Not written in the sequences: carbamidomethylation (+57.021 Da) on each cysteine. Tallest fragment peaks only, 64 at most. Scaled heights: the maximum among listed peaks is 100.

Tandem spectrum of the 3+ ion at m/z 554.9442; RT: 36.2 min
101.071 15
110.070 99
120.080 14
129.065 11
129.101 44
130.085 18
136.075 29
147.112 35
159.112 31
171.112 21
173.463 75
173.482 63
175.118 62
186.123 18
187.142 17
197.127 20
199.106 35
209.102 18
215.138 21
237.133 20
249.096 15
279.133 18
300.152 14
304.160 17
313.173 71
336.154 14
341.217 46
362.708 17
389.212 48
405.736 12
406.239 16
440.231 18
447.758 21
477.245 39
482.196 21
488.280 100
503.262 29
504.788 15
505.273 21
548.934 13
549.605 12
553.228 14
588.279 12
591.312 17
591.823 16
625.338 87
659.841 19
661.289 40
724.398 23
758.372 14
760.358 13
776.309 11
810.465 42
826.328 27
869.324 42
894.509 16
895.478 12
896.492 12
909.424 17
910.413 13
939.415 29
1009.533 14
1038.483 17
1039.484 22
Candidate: TDQHATN[+0.9840]GIVHVVDR
ID confidence: confident, 99%
Elemental formula: C69H111N23O25; Theoretical neutral mass: 1661.8121 Da; Precursor error: -0.8 ppm; Intensity explained: 49%; Bond coverage: 11 of 14; Neutral mass: 1661.811 Da; Residues whose order the peaks leave open: T1-Q3, V13-D14
Assigned peaks:
101.071 15 Q immonium
110.070 99 H immonium
120.080 14 n/a
129.065 11 n/a
129.101 44 n/a
130.085 18 n/a
136.075 29 n/a
147.112 35 n/a
159.112 31 n/a
171.112 21 int GI
173.463 75 n/a
173.482 63 n/a
175.118 62 y1
186.123 18 n/a
187.142 17 n/a
197.127 20 n/a
199.106 35 n/a
209.102 18 int HA
215.138 21 n/a
237.133 20 int VH
249.096 15 n/a
279.133 18 n/a
300.152 14 n/a
304.160 17 n/a
313.173 71 y5(2+)
336.154 14 n/a
341.217 46 n/a
362.708 17 y6(2+)
389.212 48 y3
405.736 12 n/a
406.239 16 n/a
440.231 18 y12(3+)
447.758 21 y8(2+)
477.245 39 n/a
482.196 21 b4
488.280 100 y4
503.262 29 n/a
504.788 15 n/a
505.273 21 y9(2+)
548.934 13 p-H2O(3+)
549.605 12 n/a
553.228 14 b5
588.279 12 b11(2+)
591.312 17 y11(2+)
591.823 16 n/a
625.338 87 y5
659.841 19 y12(2+)
661.289 40 n/a
724.398 23 y6
758.372 14 n/a
760.358 13 n/a
776.309 11 n/a
810.465 42 n/a
826.328 27 b8
869.324 42 n/a
894.509 16 y8
895.478 12 n/a
896.492 12 n/a
909.424 17 n/a
910.413 13 n/a
939.415 29 b9
1009.533 14 y9
1038.483 17 b10
1039.484 22 b10 isotope

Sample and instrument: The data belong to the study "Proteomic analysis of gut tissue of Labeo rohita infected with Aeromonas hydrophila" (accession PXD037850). Biological source: Labeo rohita. The sample: material: intestine tissue; treatment: vehicle (PBS injection); time: 48 hours post infection. For digestion, trypsin was used. Recorded with HCD fragmentation (instrument: Orbitrap Fusion).